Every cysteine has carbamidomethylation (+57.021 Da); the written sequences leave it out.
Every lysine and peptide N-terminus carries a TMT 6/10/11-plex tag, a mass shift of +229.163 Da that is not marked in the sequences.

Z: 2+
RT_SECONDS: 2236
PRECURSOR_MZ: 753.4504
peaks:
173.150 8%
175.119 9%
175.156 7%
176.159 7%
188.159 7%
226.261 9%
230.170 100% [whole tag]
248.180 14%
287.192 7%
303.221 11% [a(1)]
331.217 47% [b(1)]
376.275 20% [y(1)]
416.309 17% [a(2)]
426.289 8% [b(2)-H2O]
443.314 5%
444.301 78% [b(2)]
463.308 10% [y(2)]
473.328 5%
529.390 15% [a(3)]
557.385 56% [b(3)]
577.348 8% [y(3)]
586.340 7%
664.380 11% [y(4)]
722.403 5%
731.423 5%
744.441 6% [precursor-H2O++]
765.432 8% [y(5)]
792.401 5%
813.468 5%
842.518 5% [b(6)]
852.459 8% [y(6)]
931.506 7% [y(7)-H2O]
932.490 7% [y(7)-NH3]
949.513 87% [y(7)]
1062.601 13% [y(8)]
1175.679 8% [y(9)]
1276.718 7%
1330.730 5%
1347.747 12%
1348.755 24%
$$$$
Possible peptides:
#1 TLLPSTSNSK, high, 99%
Mods: only the fixed ones | Molecular formula: C60[13C]8H118N14[15N]2O21 | Calculated monoisotopic mass: 1504.8867 Da | Mass error: -0.3 ppm | Matched intensity: 78% | Bonds covered: 9 of 9 | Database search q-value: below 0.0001 | Measured neutral mass: 1504.886 Da

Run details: Taxonomy: Homo sapiens. Proteolysis: trypsin. The fragmentation method was HCD, and the measurements were made on Orbitrap Fusion.